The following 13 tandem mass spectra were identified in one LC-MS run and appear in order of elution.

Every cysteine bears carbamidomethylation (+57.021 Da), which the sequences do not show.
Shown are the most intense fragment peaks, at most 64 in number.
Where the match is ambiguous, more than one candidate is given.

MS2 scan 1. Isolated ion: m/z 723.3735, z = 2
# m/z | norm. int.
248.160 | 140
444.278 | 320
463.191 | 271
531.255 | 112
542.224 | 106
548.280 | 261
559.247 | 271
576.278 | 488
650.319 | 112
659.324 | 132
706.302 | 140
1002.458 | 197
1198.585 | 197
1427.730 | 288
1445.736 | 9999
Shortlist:
1) RDEEKGWTPVTK 0.90
Modifications: none
Elemental formula: C63H100N18O21
Explained intensity: 84%
Residues whose order the peaks leave open: R1-T8, P9-V10
Fragment ions: 248.16 = y2, 444.28 = y4, 1002.46 = b8, 1198.59 = b10, 650.32 = b11²⁺, 1445.74 = prec

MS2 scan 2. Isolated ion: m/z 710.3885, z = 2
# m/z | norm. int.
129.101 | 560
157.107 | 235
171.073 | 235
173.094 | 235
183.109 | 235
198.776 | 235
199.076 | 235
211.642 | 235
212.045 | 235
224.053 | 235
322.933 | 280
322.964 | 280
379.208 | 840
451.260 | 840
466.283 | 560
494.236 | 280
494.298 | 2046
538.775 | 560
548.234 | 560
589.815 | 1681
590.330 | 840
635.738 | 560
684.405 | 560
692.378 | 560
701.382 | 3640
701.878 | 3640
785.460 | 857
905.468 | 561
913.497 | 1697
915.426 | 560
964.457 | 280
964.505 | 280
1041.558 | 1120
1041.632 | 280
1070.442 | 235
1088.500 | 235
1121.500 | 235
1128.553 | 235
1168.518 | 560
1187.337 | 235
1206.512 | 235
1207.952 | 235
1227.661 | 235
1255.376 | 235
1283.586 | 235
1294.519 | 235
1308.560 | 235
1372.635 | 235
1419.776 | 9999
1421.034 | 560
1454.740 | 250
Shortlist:
1) QLHQQTEVPLAR 0.90
Modifications: none
Elemental formula: C61H102N20O19
Explained intensity: 61%
Residues whose order the peaks leave open: Q1-L2, E7-R12
Fragment ions: 684.41 = y6, 785.46 = y7, 913.50 = y8, 1041.56 = y9, 589.82 = y10²⁺, 379.21 = b3, 157.11 = y1-H2O, 1227.66 = b11-H2O, 701.38 = prec-H2O²⁺, 701.88 = prec-NH3²⁺, 1419.78 = prec

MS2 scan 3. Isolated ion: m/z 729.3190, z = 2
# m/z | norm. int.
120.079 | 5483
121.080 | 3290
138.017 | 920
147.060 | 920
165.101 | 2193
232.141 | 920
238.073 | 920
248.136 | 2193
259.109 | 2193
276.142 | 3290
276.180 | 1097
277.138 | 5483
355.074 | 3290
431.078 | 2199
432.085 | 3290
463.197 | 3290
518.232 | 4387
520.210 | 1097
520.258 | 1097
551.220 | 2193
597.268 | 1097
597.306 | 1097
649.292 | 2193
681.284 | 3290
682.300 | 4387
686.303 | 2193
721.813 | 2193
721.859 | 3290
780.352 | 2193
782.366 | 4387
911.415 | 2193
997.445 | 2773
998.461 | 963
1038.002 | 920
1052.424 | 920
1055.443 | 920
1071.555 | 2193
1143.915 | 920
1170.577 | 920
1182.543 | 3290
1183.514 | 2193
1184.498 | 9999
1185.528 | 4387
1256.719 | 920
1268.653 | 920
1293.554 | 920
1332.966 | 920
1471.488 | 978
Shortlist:
1) FQDASEVYGNDGR 0.90
Modifications: none
Elemental formula: C61H88N18O24
Explained intensity: 21%
Residues whose order the peaks leave open: F1-E6, N10-D11, G12-R13
Fragment ions: 232.14 = y2, 518.23 = y5, 681.28 = y6, 780.35 = y7, 997.45 = b9, 1293.55 = y12-NH3, 259.11 = b2-NH3, 248.14 = a2, 120.08 = imm(F)

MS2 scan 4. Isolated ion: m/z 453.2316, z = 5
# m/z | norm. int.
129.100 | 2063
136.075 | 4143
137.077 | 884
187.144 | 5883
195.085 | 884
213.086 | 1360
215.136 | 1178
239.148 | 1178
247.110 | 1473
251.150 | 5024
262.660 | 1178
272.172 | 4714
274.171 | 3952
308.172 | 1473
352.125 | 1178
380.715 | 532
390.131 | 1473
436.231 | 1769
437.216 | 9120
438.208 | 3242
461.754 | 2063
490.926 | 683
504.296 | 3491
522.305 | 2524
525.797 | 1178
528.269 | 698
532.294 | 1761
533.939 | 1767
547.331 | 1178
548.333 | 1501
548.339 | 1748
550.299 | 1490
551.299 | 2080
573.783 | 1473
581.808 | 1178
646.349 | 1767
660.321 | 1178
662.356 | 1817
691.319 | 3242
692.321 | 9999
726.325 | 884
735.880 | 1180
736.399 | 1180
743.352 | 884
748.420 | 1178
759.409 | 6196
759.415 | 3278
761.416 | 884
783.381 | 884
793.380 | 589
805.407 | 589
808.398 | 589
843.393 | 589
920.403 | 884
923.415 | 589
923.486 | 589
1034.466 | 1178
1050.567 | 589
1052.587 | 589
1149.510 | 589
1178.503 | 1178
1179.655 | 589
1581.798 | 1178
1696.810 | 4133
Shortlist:
1) IHGEINEYQQKYPDFKPR 0.99
Modifications: none
Elemental formula: C103H152N28O30
Explained intensity: 37%
Residues whose order the peaks leave open: I1-H2, N6-E7, K11-Y12, F15-K16, P17-R18
Fragment ions: 272.17 = y2, 547.33 = y4, 274.17 = y4²⁺, 662.36 = y5, 759.42 = y6, 1050.57 = y8, 525.80 = y8²⁺, 436.23 = y10³⁺, 251.15 = b2, 308.17 = b3, 437.22 = b4, 550.30 = b5, 793.38 = b7, 1581.80 = y12-NH3, 532.29 = b5-H2O, 743.35 = b12-H2O²⁺, 923.42 = b15-NH3²⁺, 522.31 = a5, 136.08 = imm(Y)

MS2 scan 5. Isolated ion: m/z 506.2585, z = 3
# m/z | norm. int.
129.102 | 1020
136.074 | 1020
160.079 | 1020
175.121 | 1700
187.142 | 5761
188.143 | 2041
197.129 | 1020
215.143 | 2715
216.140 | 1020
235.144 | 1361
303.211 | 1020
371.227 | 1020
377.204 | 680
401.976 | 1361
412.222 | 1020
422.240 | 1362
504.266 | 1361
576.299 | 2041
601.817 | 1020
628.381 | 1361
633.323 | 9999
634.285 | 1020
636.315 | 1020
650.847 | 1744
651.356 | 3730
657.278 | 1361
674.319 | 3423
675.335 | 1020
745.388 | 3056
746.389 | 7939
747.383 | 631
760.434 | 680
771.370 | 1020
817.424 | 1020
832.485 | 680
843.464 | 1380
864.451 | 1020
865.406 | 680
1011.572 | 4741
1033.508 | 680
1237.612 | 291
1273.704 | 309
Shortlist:
1) YVEPANPLGGAATEK 0.90
Modifications: none
Elemental formula: C67H105N17O23
Explained intensity: 32%
Residues whose order the peaks leave open: Y1-N6, G10-A12, T13-K15
Fragment ions: 377.20 = y3, 576.30 = y6, 633.32 = y7, 843.46 = y9, 422.24 = y9²⁺, 674.32 = b6, 771.37 = b7, 129.10 = y1-H2O, 1237.61 = y13-NH3, 657.28 = b6-NH3, 235.14 = a2, 136.07 = imm(Y)

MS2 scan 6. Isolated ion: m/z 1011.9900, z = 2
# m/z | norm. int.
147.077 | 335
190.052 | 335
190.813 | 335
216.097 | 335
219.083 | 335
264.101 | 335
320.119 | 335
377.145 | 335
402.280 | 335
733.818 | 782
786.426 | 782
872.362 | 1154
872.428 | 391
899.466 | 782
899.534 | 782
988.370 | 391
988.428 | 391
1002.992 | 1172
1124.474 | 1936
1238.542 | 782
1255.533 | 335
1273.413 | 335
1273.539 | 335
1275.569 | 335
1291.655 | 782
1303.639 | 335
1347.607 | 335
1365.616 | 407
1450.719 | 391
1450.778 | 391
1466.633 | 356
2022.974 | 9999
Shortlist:
1) VTDKLTQIHDTIYCCR 0.90
Modifications: only the fixed ones
Elemental formula: C85H139N25O28S2
Explained intensity: 16%
Residues whose order the peaks leave open: V1-L5, T6-Q7, I8-D10, T11-R16
Fragment ions: 872.36 = y6, 1466.63 = y11, 733.82 = y11²⁺, 786.43 = b7, 1002.99 = prec-H2O²⁺

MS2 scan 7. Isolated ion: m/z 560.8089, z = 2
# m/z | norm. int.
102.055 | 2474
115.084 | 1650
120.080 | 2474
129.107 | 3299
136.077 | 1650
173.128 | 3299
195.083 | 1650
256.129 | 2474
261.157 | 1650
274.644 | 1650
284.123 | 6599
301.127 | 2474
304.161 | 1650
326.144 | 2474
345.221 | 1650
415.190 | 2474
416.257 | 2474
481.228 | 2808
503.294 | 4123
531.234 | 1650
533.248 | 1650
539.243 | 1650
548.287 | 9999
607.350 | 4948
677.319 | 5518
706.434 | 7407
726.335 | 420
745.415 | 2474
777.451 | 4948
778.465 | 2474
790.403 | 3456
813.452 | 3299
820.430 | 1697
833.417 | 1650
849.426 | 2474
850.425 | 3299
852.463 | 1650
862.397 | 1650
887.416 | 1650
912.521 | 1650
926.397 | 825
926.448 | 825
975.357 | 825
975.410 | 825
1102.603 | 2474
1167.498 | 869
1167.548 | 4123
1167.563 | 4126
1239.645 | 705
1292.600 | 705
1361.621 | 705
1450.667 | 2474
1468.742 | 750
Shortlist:
1) AGSQAVTFAIR 0.90
Modifications: none
Elemental formula: C49H81N15O15
Explained intensity: 20%
Residues whose order the peaks leave open: A1-Q4, T7-A9, I10-R11
Fragment ions: 607.35 = y5, 706.43 = y6, 777.45 = y7, 415.19 = b5, 833.42 = b9, 326.14 = b4-H2O, 120.08 = imm(F)

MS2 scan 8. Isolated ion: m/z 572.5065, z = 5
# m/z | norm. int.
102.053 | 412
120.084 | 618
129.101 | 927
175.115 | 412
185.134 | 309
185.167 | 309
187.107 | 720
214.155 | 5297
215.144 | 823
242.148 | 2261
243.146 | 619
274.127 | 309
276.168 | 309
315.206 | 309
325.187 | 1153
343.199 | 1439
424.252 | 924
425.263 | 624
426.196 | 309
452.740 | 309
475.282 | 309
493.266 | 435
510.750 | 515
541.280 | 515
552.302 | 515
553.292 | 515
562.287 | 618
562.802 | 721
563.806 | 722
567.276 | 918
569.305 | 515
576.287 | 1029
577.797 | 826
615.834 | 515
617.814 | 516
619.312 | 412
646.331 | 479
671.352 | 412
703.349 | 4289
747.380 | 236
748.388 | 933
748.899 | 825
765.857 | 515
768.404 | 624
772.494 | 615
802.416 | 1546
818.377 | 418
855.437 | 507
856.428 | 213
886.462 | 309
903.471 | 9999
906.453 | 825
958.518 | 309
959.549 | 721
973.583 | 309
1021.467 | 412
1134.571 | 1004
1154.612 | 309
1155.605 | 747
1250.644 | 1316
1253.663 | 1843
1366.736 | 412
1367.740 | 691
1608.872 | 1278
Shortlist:
1) ELKEHADTNIVIELVGNKSDLDHLR 0.90
Modifications: none
Elemental formula: C123H204N36O42
Explained intensity: 21%
Residues whose order the peaks leave open: E1-I10, G16-K18, D20-D22, H23-R25
Fragment ions: 425.26 = y3, 768.40 = y6, 855.44 = y7, 1154.61 = y10, 577.80 = y10²⁺, 1253.66 = y11, 1366.74 = y12, 748.39 = y13²⁺, 1608.87 = y14, 576.29 = b10²⁺, 1250.64 = b11, 619.31 = b5-H2O, 1021.47 = b9-NH3, 510.75 = b9-H2O²⁺, 567.28 = b10-H2O²⁺, 102.05 = a1

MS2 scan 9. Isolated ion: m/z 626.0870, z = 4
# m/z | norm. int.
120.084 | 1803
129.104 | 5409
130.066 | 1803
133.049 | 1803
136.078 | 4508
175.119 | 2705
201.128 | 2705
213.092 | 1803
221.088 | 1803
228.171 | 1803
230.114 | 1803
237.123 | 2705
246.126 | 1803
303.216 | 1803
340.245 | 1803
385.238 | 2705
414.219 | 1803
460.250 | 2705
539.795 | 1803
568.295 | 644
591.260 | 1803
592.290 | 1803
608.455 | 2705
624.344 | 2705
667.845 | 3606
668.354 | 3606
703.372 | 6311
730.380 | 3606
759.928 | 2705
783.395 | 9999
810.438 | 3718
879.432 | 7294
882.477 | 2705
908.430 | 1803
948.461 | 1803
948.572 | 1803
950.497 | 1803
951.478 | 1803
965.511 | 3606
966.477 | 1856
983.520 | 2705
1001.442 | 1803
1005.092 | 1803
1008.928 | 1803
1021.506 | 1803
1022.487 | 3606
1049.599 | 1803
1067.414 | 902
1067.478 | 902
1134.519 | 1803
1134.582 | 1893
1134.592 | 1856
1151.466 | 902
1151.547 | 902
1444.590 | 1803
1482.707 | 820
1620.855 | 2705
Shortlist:
1) KPNTINDVTIASLLAAGCHLGHAK 0.90
Modifications: only the fixed ones
Elemental formula: C108H181N33O33S
Explained intensity: 41%
Residues whose order the peaks leave open: K1-D7, G17-K24
Fragment ions: 879.43 = y8, 1021.51 = y10, 1134.58 = y11, 624.34 = y12²⁺, 667.85 = y13²⁺, 703.37 = y14²⁺, 759.93 = y15²⁺, 810.44 = y16²⁺, 783.40 = b7, 882.48 = b8, 983.52 = b9, 129.10 = y1-H2O, 965.51 = b9-H2O, 966.48 = b9-NH3, 539.80 = b10-H2O²⁺

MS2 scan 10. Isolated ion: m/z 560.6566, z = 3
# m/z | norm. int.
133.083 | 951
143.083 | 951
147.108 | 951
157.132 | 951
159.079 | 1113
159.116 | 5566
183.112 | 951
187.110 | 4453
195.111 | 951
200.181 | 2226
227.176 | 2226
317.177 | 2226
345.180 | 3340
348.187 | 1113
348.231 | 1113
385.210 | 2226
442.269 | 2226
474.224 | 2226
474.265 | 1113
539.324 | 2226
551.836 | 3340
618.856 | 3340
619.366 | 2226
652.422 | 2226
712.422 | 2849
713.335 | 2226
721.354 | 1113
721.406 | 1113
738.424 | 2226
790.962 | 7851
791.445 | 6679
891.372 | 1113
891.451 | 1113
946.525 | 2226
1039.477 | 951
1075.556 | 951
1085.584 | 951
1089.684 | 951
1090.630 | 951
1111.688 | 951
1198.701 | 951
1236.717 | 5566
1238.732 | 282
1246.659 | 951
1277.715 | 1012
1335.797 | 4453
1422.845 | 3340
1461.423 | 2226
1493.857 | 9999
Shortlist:
1) VSASVFDSVVKTISIK 0.90
Modifications: none
Elemental formula: C76H130N18O24
Explained intensity: 45%
Residues whose order the peaks leave open: F6-K16
Fragment ions: 1236.72 = y11, 618.86 = y11²⁺, 1335.80 = y12, 1422.85 = y13, 1493.86 = y14, 790.96 = y15²⁺, 187.11 = b2, 345.18 = b4, 738.42 = y14-H2O²⁺, 159.12 = a2, 159.08 = internal SA

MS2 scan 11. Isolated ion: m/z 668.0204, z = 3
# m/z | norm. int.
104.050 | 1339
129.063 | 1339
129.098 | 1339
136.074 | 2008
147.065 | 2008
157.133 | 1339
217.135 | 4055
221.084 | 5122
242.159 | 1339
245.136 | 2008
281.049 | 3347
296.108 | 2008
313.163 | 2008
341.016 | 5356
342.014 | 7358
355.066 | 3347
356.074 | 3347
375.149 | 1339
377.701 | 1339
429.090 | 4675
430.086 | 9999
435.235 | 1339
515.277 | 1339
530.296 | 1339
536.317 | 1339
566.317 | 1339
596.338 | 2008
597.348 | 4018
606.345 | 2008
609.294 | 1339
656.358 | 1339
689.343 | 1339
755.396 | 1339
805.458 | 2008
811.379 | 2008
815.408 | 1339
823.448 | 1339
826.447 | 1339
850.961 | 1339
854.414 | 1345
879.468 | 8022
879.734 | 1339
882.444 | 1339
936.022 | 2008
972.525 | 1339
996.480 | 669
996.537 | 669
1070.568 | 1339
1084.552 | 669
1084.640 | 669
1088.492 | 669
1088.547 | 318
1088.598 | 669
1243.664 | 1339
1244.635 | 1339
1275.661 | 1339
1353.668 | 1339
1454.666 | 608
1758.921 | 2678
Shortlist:
1) MIGLSEKFYQSLGLPYR 0.90
Modifications: none
Elemental formula: C93H144N22O25S
Explained intensity: 20%
Residues whose order the peaks leave open: L4-K7, F8-Q10, S11-L14, P15-R17
Fragment ions: 435.24 = y3, 805.46 = y7, 1243.66 = y10, 850.96 = y14²⁺, 879.47 = y15²⁺, 936.02 = y16²⁺, 245.14 = b2, 217.14 = a2, 104.05 = imm(M), 136.07 = imm(Y)

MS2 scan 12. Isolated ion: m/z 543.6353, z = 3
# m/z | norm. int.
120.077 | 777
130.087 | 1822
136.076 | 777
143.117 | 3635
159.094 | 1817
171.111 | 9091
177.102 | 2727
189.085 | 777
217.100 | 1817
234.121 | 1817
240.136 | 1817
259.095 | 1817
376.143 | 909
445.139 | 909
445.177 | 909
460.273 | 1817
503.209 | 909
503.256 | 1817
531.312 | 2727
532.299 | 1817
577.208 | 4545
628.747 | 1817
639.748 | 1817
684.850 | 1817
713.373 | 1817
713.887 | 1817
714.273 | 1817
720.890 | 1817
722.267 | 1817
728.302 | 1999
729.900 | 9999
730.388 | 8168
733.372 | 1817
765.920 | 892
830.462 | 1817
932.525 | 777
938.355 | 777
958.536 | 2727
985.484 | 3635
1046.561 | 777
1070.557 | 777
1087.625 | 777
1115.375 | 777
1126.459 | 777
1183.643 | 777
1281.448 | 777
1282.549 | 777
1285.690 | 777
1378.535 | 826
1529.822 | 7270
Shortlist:
1) VAEELEKWLAALEK 0.99
Modifications: none
Elemental formula: C75H121N17O23
Explained intensity: 45%
Residues whose order the peaks leave open: E3-L5, E6-K7, A11-K14
Fragment ions: 460.27 = y4, 531.31 = y5, 830.46 = y7, 1087.63 = y9, 729.90 = y12²⁺, 1529.82 = y13, 171.11 = b2, 985.48 = b8, 130.09 = y1-NH3, 720.89 = y12-H2O²⁺, 733.37 = b13-NH3²⁺, 143.12 = a2, 159.09 = imm(W)

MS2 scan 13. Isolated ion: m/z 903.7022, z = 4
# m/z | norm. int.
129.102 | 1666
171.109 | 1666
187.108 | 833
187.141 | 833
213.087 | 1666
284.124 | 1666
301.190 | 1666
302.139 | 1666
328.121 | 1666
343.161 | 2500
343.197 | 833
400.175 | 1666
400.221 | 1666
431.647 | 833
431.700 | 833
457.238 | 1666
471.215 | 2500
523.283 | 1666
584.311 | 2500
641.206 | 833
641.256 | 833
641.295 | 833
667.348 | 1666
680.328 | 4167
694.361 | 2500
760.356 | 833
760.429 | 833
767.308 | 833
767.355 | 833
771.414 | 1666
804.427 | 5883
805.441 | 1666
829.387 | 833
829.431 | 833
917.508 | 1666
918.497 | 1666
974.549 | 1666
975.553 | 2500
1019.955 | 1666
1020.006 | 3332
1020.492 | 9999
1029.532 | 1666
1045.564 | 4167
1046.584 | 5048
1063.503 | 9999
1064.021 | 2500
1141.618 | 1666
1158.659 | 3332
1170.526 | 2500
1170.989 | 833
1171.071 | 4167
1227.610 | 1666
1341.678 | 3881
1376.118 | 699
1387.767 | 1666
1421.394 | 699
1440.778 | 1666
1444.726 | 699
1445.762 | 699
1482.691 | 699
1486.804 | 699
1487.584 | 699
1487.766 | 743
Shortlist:
1) KAEAQYILGALNDVSPDDDGVVAELTHISDSVNR 0.90
Modifications: none
Elemental formula: C154H247N43O57
Explained intensity: 41%
Residues whose order the peaks leave open: K1-A4, Q5-I7, N12-D13, P16-V22, A23-E24, L25-R34
Fragment ions: 1141.62 = y10, 1341.68 = y12, 1020.01 = y19²⁺, 680.33 = y19³⁺, 1063.50 = y20²⁺, 400.22 = b4, 804.43 = b7, 917.51 = b8, 974.55 = b9, 1045.56 = b10, 523.28 = b10²⁺, 1158.66 = b11, 694.36 = b13²⁺, 1486.80 = b14, 1227.61 = b24-NH3²⁺, 301.19 = a3, 343.16 = internal LND

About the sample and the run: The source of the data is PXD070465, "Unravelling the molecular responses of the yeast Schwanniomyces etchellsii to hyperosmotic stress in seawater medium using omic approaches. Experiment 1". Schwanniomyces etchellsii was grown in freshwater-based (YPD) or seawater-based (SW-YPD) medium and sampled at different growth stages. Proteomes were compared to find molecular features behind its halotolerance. Recorded for this sample: organism: Schwanniomyces etchellsii; strain: CECT 11406; material: yeast cells. Digestion protease: trypsin. Instrument | TripleTOF 6600+.